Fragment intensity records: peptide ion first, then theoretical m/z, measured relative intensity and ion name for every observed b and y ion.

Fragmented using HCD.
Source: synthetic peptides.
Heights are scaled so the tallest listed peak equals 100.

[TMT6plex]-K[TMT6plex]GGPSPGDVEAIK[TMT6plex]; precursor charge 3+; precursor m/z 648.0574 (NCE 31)
294.218  1 "b1++"
351.239  5 "b3++"
376.276  18 "y1"
399.766  2 "b4++"
443.282  25 "b5++"
489.360  10 "y2"
520.319  6 "b7++"
529.308  14 "y8++"
560.397  20 "y3"
577.832  100 "b8++"
587.428  1 "b1"
627.366  30 "b9++"
678.372  1 "y12++"
689.440  22 "y4"
691.888  34 "b10++"
701.471  1 "b3"
727.406  30 "b11++"
783.948  12 "b12++"
788.508  25 "y5"
885.556  11 "b5"
903.535  3 "y6"
960.556  4 "y7"
1057.609  10 "y8"
1154.657  2 "b8"
1453.805  1 "b11"

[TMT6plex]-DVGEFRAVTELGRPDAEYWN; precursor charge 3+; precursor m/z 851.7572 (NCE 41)
133.061  19 "y1"
319.140  16 "y2"
345.197  93 "b1"
444.266  29 "b2"
467.253  34 "b6++"
501.287  38 "b3"
502.772  5 "b7++"
552.306  6 "b8++"
602.830  7 "b9++"
630.330  100 "b4"
667.351  41 "b10++"
723.893  13 "b11++"
752.404  16 "b12++"
777.398  17 "b5"
830.454  2 "b13++"
878.981  2 "b14++"
936.494  6 "b15++"
962.471  5 "y16++"
1036.534  2 "b17++"
1105.037  8 "y19++"
1107.485  3 "y9"
1220.569  2 "y10"
1450.660  2 "y12"

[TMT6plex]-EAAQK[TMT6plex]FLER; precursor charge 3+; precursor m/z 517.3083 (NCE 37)
175.119  100 "y1"
304.162  4 "y2"
359.213  22 "b1"
417.246  5 "y3"
430.250  12 "b2"
461.290  5 "y5++"
493.805  55 "b5++"
501.287  18 "b3"
525.319  3 "y6++"
560.837  12 "y7++"
564.314  5 "y4"
567.340  60 "b6++"
596.356  30 "y8++"
623.882  32 "b7++"
629.346  11 "b4"
688.403  75 "b8++"
921.572  4 "y5"
1191.705  5 "y8"

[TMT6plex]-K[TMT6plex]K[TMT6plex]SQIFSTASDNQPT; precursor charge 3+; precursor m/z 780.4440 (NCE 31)
120.066  4 "y1"
217.118  100 "y2"
345.177  1 "y3"
472.847  2 "b2++"
580.392  6 "b4++"
587.428  1 "b1"
636.934  15 "b5++"
710.468  16 "b6++"
753.984  14 "b7++"
804.508  22 "b8++"
840.027  30 "b9++"
883.543  23 "b10++"
941.056  38 "b11++"
998.078  50 "b12++"
1062.107  50 "b13++"
1272.861  2 "b5"

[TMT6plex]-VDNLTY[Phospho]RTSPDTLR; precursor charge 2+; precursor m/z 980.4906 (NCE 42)
175.119  91 "y1"
288.203  15 "y2"
329.239  32 "b1"
389.251  100 "y3"
444.266  83 "b2"
504.278  3 "y4"
558.308  33 "b3"
586.289  3 "b7++"
601.330  19 "y5"
671.393  15 "b4"
688.362  18 "y6"
758.861  6 "y12++"
772.440  13 "b5"
786.369  7 "b11++"
789.410  11 "y7"
893.435  4 "b13++"
1359.651  3 "b9"
1402.673  2 "y11"
1456.703  3 "b10"
1571.730  4 "b11"